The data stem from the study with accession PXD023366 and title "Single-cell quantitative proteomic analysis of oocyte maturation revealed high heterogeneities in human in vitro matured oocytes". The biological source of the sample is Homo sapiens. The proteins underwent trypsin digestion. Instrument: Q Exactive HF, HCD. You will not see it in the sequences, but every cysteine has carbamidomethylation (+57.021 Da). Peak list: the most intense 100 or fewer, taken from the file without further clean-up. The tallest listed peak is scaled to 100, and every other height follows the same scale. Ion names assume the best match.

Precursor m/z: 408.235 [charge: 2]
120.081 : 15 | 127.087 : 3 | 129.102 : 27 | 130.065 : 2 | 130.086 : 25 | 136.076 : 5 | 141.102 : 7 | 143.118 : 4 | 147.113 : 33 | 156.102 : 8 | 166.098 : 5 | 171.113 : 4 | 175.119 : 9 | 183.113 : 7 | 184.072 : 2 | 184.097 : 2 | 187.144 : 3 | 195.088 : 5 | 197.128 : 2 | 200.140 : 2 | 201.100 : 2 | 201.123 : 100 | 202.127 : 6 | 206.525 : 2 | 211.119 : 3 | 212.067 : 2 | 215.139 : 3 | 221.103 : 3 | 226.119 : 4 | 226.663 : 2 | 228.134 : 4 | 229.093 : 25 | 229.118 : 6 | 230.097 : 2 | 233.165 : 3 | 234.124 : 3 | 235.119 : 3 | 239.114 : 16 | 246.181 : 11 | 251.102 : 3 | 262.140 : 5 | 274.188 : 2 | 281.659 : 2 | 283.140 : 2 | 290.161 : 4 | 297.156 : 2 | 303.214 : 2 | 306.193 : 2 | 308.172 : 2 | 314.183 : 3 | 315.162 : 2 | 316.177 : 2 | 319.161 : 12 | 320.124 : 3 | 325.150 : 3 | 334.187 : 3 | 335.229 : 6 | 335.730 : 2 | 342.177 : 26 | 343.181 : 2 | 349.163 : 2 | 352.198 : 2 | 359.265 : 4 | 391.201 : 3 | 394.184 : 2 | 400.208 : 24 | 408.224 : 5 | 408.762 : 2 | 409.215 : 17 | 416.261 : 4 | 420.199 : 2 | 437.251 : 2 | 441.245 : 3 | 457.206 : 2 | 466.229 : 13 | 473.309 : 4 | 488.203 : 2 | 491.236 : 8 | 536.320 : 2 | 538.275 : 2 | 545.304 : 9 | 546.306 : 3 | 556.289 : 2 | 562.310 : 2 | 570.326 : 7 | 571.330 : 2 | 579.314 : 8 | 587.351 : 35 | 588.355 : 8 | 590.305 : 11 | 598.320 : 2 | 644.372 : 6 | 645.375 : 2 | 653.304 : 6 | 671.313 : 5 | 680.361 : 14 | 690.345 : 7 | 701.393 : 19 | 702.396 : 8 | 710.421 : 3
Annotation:
147.11,y(1)
246.18,y(2)
359.27,y(3)
473.31,y(4)
587.35,y(5)
229.12,b(2)
457.21,b(4)
129.10,y(1)-H2O
130.09,y(1)-NH3
570.33,y(5)-NH3
325.15,b(3)-H2O
201.12,a(2)
342.18,internal INN
441.25,internal NNIV
202.13,a(2) isotope
343.18,internal INN isotope
571.33,y(5)-NH3 isotope
588.36,y(5) isotope
Peptide: DINNIVK 95%
Calculated monoisotopic mass: 814.4549 Da | Bonds covered: 5 of 6 | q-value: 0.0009 | Observed mass: 814.455 Da | Stretches of unproven order: D1-I2